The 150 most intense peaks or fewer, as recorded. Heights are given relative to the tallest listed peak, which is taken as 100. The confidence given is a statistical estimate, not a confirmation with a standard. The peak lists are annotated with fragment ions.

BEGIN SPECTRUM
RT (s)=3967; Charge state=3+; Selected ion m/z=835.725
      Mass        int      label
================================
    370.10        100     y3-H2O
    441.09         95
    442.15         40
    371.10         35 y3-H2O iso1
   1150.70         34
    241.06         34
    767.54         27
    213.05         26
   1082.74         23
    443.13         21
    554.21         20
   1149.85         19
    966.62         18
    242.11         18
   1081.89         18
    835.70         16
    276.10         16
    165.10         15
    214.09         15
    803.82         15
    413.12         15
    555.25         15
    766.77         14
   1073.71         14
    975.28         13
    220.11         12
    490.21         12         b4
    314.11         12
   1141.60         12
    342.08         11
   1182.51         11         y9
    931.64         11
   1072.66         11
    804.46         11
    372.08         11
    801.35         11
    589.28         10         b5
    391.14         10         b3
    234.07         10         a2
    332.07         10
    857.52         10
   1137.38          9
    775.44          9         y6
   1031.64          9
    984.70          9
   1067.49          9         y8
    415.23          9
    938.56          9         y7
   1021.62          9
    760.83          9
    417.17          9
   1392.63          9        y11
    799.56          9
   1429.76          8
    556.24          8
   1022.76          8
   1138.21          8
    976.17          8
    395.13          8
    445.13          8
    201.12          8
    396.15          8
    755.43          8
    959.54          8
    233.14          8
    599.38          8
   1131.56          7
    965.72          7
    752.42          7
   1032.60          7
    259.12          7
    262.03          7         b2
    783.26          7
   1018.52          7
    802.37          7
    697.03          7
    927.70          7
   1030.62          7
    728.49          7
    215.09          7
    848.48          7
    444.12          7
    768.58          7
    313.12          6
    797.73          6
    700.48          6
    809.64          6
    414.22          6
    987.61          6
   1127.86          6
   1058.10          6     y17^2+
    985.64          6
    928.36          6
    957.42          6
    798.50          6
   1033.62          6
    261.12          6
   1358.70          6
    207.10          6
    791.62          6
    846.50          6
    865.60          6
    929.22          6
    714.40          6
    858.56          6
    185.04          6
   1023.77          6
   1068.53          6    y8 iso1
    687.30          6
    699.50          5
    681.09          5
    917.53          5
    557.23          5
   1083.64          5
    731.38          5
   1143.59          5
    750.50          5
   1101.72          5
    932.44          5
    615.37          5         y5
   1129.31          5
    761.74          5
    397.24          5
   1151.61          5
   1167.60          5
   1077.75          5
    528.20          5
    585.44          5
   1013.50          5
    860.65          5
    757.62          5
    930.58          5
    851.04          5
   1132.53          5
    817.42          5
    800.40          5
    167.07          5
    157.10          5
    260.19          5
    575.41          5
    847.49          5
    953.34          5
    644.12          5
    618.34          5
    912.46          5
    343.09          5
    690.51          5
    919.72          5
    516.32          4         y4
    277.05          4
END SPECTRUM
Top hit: [Carbamidomethyl]-GFEVVYMTEPIDEYC[Carbamidomethyl]VQQLK (confidence 40%) or another sequence or form (confidence 60%)
Neutral mass: 2504.153 Da

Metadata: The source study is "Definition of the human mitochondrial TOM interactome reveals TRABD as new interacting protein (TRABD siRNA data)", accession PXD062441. Sample origin: Homo sapiens. The sample: strain: HEK293 Flp-In T-REx; material: whole cell lysate; medium: SILAC DMEM high glucose with 10% dialyzed FBS; time: 72 h after siRNA transfection; silac mix: TRABD siRNA versus non-targeting siRNA. Digestion of the proteins employed trypsin. Which instrument and fragmentation? Orbitrap Ascend and HCD. Fragment masses are of low resolution, good to about 0.5 m/z.